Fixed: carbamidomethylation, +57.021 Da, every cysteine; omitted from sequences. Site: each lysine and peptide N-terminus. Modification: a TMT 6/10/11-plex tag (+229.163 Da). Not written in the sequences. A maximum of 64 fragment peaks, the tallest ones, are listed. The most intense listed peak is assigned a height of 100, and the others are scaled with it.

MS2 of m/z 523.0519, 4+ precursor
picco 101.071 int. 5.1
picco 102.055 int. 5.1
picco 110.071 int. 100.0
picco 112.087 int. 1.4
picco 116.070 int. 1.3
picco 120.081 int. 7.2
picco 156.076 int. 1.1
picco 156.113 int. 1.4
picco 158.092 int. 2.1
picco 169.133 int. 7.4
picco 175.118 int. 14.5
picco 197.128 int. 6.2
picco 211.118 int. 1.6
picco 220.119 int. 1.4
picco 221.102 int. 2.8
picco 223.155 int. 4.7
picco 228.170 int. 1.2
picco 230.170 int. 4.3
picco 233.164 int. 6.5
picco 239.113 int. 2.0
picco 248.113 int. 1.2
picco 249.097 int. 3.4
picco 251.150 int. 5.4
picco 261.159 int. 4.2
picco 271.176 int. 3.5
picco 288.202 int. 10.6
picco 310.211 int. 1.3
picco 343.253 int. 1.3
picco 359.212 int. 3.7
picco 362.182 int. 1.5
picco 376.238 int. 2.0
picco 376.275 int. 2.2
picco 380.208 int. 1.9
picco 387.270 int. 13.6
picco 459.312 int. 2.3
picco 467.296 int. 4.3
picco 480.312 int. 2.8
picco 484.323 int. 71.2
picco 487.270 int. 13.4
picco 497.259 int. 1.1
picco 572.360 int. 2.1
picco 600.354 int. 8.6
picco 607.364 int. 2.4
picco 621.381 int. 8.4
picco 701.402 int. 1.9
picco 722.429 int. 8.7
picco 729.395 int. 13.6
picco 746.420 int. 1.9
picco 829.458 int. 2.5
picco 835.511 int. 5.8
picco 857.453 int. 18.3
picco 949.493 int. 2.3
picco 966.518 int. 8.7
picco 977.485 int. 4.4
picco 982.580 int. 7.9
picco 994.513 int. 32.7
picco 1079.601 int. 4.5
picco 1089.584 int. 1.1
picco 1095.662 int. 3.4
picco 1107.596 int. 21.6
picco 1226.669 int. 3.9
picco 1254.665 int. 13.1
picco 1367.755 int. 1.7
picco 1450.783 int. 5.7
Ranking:
1. EQLEQHLFITHPVLR, probability 0.99
Mods: only the fixed ones
Bonds covered: 14 of 14
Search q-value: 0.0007
Protein: Dynein heavy chain (NEMVEDRAFT_v1g79732, A7RG12)
Position in protein: 396-410
Residues the ladder does not order: none
Peaks accounted for:
| m/z | ion |
|---|---|
| 101.071 | Q immonium |
| 102.055 | E immonium |
| 110.071 | H immonium |
| 112.087 | R-NH3 immonium |
| 120.081 | F immonium |
| 158.092 | y(1)-NH3 |
| 169.133 | internal-PV-CO |
| 175.118 | y(1) |
| 197.128 | internal-PV |
| 211.118 | internal-TH-CO |
| 221.102 | internal-TH-H2O |
| 223.155 | internal-HL-CO |
| 230.170 | intact tag |
| 233.164 | internal-LF-CO |
| 239.113 | internal-TH |
| 251.150 | internal-HL |
| 261.159 | internal-LF |
| 271.176 | y(2)-NH3 |
| 288.202 | y(2) |
| 310.211 | internal-PVL |
| 359.212 | b(1) |
| 387.270 | y(3) |
| 467.296 | y(4)-NH3 |
| 484.323 | y(4) |
| 487.270 | b(2) |
| 572.360 | a(3) |
| 600.354 | b(3) |
| 621.381 | y(5) |
| 701.402 | a(4) |
| 722.429 | y(6) |
| 729.395 | b(4) |
| 829.458 | a(5) |
| 835.511 | y(7) |
| 857.453 | b(5) |
| 966.518 | a(6) |
| 977.485 | b(6)-NH3 |
| 982.580 | y(8) |
| 994.513 | b(6) |
| 1079.601 | a(7) |
| 1089.584 | b(7)-H2O |
| 1095.662 | y(9) |
| 1107.596 | b(7) |
| 1226.669 | a(8) |
| 1254.665 | b(8) |
| 1367.755 | b(9) |
| 1450.783 | b(10)-H2O |

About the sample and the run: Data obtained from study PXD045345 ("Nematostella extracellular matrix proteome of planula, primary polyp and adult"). Species sampled: Nematostella vectensis. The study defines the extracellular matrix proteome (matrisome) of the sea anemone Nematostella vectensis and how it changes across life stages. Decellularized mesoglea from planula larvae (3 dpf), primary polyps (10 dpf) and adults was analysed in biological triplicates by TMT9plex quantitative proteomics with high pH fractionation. Recorded for this sample: material: decellularized mesoglea (extracellular matrix). enzyme=trypsin. Instrument used: Q Exactive.